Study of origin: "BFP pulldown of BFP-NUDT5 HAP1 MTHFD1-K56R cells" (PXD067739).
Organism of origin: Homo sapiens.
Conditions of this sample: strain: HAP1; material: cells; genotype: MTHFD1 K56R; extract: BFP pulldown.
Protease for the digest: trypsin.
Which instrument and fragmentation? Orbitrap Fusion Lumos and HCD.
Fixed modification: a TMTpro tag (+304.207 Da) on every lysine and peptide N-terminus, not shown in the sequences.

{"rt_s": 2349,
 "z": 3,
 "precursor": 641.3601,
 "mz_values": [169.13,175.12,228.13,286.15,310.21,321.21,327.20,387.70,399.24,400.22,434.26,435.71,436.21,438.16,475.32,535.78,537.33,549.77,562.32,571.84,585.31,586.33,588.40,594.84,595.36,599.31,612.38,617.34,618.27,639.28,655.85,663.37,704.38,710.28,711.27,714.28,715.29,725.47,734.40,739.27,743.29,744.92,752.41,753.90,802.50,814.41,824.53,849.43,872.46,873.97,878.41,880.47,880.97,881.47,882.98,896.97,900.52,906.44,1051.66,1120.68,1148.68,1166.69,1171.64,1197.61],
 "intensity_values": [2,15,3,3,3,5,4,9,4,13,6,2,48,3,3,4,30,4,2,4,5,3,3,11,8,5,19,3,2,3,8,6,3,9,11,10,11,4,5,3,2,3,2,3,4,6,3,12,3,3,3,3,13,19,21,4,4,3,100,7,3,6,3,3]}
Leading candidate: not identified